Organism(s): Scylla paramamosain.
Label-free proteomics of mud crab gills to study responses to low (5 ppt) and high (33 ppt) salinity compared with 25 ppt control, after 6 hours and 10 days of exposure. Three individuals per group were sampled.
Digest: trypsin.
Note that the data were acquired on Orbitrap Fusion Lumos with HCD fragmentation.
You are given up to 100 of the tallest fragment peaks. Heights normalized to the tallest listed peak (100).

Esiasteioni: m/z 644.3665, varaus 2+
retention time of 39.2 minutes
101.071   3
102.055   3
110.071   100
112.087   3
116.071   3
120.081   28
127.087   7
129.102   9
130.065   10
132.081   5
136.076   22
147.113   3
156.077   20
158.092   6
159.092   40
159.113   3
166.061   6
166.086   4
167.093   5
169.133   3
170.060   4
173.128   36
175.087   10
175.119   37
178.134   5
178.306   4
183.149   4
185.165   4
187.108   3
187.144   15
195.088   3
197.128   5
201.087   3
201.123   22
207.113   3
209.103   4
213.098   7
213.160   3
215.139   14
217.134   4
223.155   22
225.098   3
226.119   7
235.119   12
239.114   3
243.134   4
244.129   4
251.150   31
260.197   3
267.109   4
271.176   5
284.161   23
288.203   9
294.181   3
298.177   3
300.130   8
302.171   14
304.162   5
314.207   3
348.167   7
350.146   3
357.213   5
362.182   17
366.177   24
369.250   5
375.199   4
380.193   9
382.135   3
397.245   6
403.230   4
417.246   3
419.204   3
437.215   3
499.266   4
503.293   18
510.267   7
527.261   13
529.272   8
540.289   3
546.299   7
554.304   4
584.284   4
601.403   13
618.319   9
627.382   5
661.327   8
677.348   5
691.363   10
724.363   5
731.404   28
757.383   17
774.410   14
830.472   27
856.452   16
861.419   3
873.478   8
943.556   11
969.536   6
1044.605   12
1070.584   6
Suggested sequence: SLTLVLDK[Carbamyl]AER
Chance of being right: 90%
Competing matches: none close
Formula: C55H98N16O19 | Calculated mass: 1286.7194 Da | Precursor error: -0.8 ppm | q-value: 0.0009 | Source protein: Dystonin (O3P69_016548, A0AAW0SHI8) | Taxon: Scylla paramamosain | Neutral mass: 1286.718 Da
Fragment matches:
y1 175.119
y2 304.162
y3 375.199
y4 546.299
y5 661.327
y6 774.410
y7 873.478
b2 201.123
b3 302.171
y1-NH3 158.092
y4-NH3 529.272
y6-NH3 757.383
y7-NH3 856.452
y8-NH3 969.536
y9-NH3 1070.584
b3-H2O 284.161
b4-H2O 397.245
a2 173.128
internal-TLV 314.207
imm. E 102.055
imm. R-NH3 112.087